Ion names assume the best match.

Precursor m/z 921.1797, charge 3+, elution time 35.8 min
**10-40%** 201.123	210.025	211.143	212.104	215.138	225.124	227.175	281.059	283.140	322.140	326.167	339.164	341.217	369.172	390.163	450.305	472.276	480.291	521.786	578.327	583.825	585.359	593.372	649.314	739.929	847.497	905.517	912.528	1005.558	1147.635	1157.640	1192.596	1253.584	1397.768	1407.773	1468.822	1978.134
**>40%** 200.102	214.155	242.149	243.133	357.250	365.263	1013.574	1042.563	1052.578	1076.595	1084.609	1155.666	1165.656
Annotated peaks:
m/z 365.263: y(3) +PIK(+8)
m/z 480.291: y(4) +D
m/z 593.372: y(5) +I
m/z 912.528: y(8) +GYV
m/z 1013.574: y(9) +T
m/z 1084.609: y(10) +A
m/z 578.327: y(11)^2 +A
m/z 450.305: b(4)
m/z 1052.578: b(10)
m/z 1165.656: b(11) +L
m/z 1407.773: b(13) +LE
m/z 905.517: b(9)-H2O
m/z 1147.635: b(11)-H2O
m/z 322.140: int TGY
Proposed sequence: GIIR(+10)PGTAFELLEAQAATGYVIDPIK(+8)
Est. probability: 0.90
Elemental formula: C114[13C]12H203N25[15N]6O37
Calculated monoisotopic mass: 2760.5181 Da
Error: -0.3 ppm
Matched intensity: 35%
Backbone bonds with an ion: 11 of 25
Species: Mus musculus
Measured neutral mass: 2760.517 Da

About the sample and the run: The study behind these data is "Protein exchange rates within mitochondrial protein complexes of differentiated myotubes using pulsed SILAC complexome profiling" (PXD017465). The sample comes from Mus musculus. Differentiated mouse C2C12 myotubes were pulse-labelled with heavy SILAC amino acids for 6 or 7 hours. Mitochondrial complexes were separated by blue native PAGE and the gel was cut into 48 slices, to measure protein exchange rates within mitochondrial complexes. Sample conditions: strain: C2C12; material: differentiated myotubes, mitochondrial fraction; treatment: pulsed SILAC heavy arginine and lysine; time: 6 hours labelling. Protease: trypsin. Fragment spectra were generated by HCD and measured on Q Exactive.